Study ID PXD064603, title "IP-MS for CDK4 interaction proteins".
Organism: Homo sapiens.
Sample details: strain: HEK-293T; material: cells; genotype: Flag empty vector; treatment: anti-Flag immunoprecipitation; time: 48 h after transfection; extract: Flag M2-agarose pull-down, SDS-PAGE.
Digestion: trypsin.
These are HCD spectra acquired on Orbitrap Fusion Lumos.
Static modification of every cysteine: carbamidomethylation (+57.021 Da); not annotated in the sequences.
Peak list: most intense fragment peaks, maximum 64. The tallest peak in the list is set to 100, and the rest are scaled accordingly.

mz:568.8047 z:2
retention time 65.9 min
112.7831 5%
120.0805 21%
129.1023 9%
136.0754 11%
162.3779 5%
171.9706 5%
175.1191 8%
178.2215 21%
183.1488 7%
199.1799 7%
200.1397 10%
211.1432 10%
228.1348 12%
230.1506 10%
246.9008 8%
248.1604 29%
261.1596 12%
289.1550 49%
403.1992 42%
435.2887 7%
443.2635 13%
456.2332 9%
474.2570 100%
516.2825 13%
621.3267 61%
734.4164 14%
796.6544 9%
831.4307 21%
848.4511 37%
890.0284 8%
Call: (+27.99)-FINLFPETK
Assignment confidence: very likely, 85%
Monoisotopic mass: 1135.5914 Da
Precursor mass error: +3.1 ppm
Share of listed intensity explained: 77%
Bonds covered: 5 of 8
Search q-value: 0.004
From protein: AP-2 complex subunit alpha-1 (AP2A1, O95782)
Protein positions: 548-556
Protein's organism: Homo sapiens
Precursor neutral mass: 1135.595 Da
Residues the ladder does not order: F1-I2, P6-E7, T8-K9
Interpreted peaks:
y2 248.1604
y4 474.2570
y5 621.3267
y6 734.4164
y7 848.4511
b2 289.1550
b3 403.1992
b4 516.2825
y1-H2O 129.1023
y2-H2O 230.1506
y7-NH3 831.4307
a2 261.1596
internal IN-CO 200.1397
internal IN 228.1348
imm(F) 120.0805